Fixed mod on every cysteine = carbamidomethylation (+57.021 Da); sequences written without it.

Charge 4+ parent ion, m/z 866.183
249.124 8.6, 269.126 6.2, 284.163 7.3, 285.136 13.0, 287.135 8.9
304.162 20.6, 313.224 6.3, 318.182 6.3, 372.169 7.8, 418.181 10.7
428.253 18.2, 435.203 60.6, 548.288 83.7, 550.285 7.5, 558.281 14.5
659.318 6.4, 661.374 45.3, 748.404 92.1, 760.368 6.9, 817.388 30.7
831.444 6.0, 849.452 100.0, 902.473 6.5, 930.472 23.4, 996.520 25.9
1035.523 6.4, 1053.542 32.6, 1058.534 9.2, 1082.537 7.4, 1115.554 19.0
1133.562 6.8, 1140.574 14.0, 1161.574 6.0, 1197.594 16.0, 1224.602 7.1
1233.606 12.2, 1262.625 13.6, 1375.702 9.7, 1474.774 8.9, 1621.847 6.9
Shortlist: {"ALADQCTGLQGFLVFHSFGGGTGSGFTSLLMER": 0.90}
Calculated mass: 3460.6544 Da
Matched intensity: 70%
Bond coverage: 10 of 32
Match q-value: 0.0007
Organism: Felis catus
Precursor neutral mass: 3460.703 Da
Residues whose order the peaks leave open: A1-T22, E32-R33
Ion assignments:
internal FT	249.124
internal FH	285.136
y2-NH3	287.135
y2	304.162
internal GFL	318.182
internal FHS	372.169
y3-NH3	418.181
y3	435.203
y4	548.288
y5	661.374
y6	748.404
y7-H2O	831.444
y7	849.452
y8	996.520
y9-H2O	1035.523
y9	1053.542
y10	1140.574
y11	1197.594

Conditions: Organism of origin: Felis catus. Recorded for this sample: material: brain tissue; health: healthy. The enzyme used for digestion was trypsin. Spectra were acquired by HCD fragmentation; the instrument was Q Exactive HF.